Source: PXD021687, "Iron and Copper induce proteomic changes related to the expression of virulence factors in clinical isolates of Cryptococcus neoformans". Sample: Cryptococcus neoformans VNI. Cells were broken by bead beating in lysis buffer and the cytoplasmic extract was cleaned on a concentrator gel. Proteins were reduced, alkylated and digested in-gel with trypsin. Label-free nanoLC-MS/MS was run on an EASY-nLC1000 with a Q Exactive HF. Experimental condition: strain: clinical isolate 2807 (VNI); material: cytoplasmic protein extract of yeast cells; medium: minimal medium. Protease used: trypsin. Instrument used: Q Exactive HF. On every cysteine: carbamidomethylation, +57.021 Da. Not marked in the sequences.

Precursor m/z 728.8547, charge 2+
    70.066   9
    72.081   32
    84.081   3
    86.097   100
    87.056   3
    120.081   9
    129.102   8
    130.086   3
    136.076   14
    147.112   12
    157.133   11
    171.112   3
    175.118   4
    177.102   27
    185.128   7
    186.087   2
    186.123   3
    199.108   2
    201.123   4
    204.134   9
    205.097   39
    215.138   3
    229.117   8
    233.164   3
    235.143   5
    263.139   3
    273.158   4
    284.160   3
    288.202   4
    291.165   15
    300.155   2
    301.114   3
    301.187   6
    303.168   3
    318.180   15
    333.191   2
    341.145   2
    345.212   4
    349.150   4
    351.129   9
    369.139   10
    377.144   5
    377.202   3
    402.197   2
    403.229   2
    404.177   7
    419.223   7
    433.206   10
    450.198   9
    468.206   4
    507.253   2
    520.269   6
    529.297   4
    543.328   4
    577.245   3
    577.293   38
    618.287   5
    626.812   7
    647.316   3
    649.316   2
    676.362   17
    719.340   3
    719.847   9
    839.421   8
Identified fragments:
147.112	y1
204.134	y2
291.165	y3
419.223	y4
520.269	y5
577.293	y6
676.362	y7
839.421	y8
626.812	y12^2
205.097	b2
318.180	b3
433.206	b4
618.287	b6
129.102	y1-18
130.086	y1-17
186.123	y2-18
273.158	y3-18
402.197	y4-17
177.102	a2
719.847	parent-18^2
186.087	internal-GQ
201.123	internal-IN[+0.9840]-28
229.117	internal-IN[+0.9840]
235.143	internal-YV-28
263.139	internal-YV
301.114	internal-N[+0.9840]GQ
349.150	internal-GQY
72.081	V immonium
84.081	K-17 immonium
86.097	L/I immonium
120.081	F immonium
136.076	Y immonium
Interpretation: GFIN[+0.9840]GQYVGTQSGK (99%)
Backbone bonds with an ion: 11 of 13
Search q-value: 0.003